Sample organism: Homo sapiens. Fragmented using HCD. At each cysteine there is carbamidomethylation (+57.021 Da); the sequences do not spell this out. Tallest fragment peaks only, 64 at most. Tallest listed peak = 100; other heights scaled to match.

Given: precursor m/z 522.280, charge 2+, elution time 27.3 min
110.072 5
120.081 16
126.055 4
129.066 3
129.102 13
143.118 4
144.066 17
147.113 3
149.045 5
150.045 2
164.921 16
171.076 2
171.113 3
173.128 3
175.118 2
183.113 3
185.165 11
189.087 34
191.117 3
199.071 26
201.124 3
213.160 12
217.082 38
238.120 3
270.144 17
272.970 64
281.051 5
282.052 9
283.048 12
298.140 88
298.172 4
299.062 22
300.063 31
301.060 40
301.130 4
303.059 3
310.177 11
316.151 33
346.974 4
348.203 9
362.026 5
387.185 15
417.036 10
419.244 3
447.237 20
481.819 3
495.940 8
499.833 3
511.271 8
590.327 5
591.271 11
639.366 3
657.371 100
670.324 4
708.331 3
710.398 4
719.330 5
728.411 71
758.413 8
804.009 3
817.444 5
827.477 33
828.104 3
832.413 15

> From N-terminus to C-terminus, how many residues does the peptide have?
Peptide length = 9 residues.

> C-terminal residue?
K = lysine.

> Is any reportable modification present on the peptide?
Yes. Reportable: deamidation on N1.

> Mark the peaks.
y1+ +K at 147.113, y2+ +Y at 310.177, y3+ +H at 447.237, y5+ +PL at 657.371, y6+ +A at 728.411, y7+ +V at 827.477, b2+ +N(+0.98)T at 217.082, b3+ +V at 316.151, b4+ +A at 387.185, y1-H2O+ at 129.102, b2-H2O+ at 199.071, b3-H2O+ at 298.140, a2+ at 189.087, internal-VA-CO at 143.118, internal-VA at 171.113, internal-TV-CO at 173.128, internal-TV-H2O at 183.113, internal-TV at 201.124, internal-HY at 301.130, internal-PLH at 348.203, internal-APLH at 419.244, internal-PLHY at 511.271, imm(H) at 110.072

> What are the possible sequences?
N(+0.98)TVAPLHYK
Assignment confidence: 0.99